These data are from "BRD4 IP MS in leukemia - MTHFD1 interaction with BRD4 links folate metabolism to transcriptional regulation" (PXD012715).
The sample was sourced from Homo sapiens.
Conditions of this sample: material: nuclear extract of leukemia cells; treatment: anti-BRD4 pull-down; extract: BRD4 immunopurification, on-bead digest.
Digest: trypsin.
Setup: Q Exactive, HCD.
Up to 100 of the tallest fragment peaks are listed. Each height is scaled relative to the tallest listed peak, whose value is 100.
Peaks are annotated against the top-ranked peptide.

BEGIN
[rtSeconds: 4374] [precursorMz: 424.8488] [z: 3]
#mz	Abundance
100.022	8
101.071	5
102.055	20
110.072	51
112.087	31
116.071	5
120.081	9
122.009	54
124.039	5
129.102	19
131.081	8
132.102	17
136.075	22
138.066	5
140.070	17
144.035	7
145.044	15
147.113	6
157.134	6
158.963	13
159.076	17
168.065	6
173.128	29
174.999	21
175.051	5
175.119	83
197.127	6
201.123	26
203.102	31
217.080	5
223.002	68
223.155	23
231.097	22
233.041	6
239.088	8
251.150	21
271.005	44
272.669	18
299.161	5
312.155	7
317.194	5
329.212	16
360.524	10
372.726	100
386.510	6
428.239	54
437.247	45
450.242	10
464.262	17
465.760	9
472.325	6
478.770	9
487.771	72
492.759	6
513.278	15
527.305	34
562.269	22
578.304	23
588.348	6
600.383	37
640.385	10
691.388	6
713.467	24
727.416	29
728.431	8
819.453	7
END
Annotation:
175.119 → y_1 +R
272.669 → y_4++ +VNR
329.212 → y_5++ +L
372.726 → y_6++ +S
437.247 → y_7++ +E
487.771 → y_8++ +T
562.269 → y_9++ +C[Methylthio]
428.239 → y_3-NH3
527.305 → y_4-NH3
640.385 → y_5-NH3
727.416 → y_6-NH3
478.770 → y_8-H2O++
122.009 → a_1
271.005 → a_2
173.128 → int. SL-CO
201.123 → int. SL
203.102 → int. TE-CO
217.080 → int. ES
231.097 → int. TE
102.055 → imm E
112.087 → imm R-NH3
Sequences that fit:
* C[Methylthio]C[Methylthio]TESLVNRR	very strong
Modifications: methylthio (MMTS) blocking on C1 and methylthio (MMTS) blocking on C2; Formula: C47H85N17O16S4; Calculated monoisotopic mass: 1271.5243 Da; Explained intensity: 56%; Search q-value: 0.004; Observed mass: 1271.525 Da; Residues the ladder does not order: V7-R9